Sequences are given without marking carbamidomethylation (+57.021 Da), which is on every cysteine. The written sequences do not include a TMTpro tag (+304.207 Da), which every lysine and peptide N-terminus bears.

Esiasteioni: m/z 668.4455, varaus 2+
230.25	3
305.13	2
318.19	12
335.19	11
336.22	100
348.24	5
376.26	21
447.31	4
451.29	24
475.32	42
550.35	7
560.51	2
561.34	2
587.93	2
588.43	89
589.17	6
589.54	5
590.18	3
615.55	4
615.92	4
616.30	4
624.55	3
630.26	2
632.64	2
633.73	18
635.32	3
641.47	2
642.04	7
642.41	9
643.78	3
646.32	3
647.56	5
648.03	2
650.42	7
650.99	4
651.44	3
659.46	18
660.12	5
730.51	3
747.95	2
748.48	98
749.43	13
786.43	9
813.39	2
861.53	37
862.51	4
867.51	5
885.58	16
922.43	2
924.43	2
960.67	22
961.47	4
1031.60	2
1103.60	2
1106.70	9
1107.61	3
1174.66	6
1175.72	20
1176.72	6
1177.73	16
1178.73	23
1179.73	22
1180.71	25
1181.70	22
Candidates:
1. AVLPTVK (very strong, 99%)
Modified residues: only the fixed ones | Molecular formula: C50[13C]14H112N10[15N]4O15 | Monoisotopic mass: 1334.8783 Da | Precursor error: -1.4 ppm | Bonds covered: 6 of 6 | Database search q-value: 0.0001 | Source protein: Phosphoglycerate kinase (pgk, A0ABY3WSF7) | Position in protein: 40-46 | Protein's organism: Streptomyces formicae | Order not fixed by the main ion series: none
Ion assignments:
451.29 y1 +K
550.35 y2 +V
651.44 y3 +T
748.48 y4 +P
861.53 y5 +L
960.67 y6 +V
376.26 b1 +A
475.32 b2 +V
588.43 b3 +L
786.43 b5 +PT
885.58 b6 +V
730.51 y4-H2O
867.51 b6-H2O
348.24 a1
447.31 a2
560.51 a3
659.46 prec-H2O^2
749.43 y4+i
862.51 y5+i
961.47 y6+i

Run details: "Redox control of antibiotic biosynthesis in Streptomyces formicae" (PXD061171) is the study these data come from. The biological source of the sample is Streptomyces formicae. For digestion, trypsin was used. These are CID spectra acquired on Orbitrap Eclipse. Fragment masses are of low resolution, good to about 0.5 m/z.